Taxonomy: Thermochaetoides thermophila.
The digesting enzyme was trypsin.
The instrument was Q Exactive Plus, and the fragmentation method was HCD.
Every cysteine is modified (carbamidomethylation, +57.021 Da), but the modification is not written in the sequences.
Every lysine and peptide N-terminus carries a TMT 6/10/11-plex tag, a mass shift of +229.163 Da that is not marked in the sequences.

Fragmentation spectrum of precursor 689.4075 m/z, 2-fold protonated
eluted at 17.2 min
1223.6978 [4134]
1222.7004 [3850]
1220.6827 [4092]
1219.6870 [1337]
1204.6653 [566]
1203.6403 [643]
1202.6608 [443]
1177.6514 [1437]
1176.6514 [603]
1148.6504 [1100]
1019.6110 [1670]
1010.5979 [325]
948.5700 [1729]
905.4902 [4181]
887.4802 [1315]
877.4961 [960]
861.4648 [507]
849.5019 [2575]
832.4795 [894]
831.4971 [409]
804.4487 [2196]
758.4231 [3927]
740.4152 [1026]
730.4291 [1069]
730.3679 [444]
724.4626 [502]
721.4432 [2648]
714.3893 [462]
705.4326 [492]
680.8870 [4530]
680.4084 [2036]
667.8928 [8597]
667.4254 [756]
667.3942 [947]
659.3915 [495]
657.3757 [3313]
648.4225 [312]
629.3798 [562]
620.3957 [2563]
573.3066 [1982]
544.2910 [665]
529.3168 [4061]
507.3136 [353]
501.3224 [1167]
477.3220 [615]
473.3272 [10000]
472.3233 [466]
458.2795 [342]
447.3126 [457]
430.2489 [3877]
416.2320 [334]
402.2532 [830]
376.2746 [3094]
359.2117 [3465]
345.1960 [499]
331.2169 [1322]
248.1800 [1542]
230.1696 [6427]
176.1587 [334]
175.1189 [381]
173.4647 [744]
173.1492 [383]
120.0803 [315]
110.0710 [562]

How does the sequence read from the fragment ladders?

Converting the precursor at m/z 689.4075 (2+) to neutral mass gives 1376.800 Da.

y series read C-terminus first; origin at water plus a proton (19.018):
y1 376.2746: +357.2568 = K(+229.16)
y2 473.3272: +97.0526 = P
y3 620.3957: +147.0685 = F
y4 721.4432: +101.0475 = T
y5 849.5019: +128.0587 = Q
y6 948.5700: +99.0681 = V
y7 1019.6110: +71.0410 = A
Gap between the last y ion and the whole peptide (MH+): 358.20 = E with the terminal +229.16

With a proton (1.007) as the starting point, the b ladder from the N-terminus reads:
b1 359.2117: +358.2044 = E with the terminal +229.16
b2 430.2489: +71.0372 = A
b3 529.3168: +99.0679 = V
b4 657.3757: +128.0589 = Q
b5 758.4231: +101.0474 = T
b6 905.4902: +147.0671 = F
MH+ - H2O - last b ion: 454.31 = tentatively K(+229.16) + P, order unknown

EAVQTFPK matches; calculated mass 1376.807 Da.

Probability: 99%
Labelled peaks: y1 376.2746 | y2 473.3272 | y3 620.3957 | y4 721.4432 | y5 849.5019 | y6 948.5700 | y7 1019.6110 | b1 359.2117 | b2 430.2489 | b3 529.3168 | b4 657.3757 | b5 758.4231 | b6 905.4902 | y5-H2O 831.4971 | y5-NH3 832.4795 | b5-H2O 740.4152 | b6-H2O 887.4802 | a1 331.2169 | a2 402.2532 | a3 501.3224 | a4 629.3798 | a5 730.4291 | a6 877.4961 | precursor-H2O 2+ 680.4084 | imm. F 120.0803 | tag ion 230.1696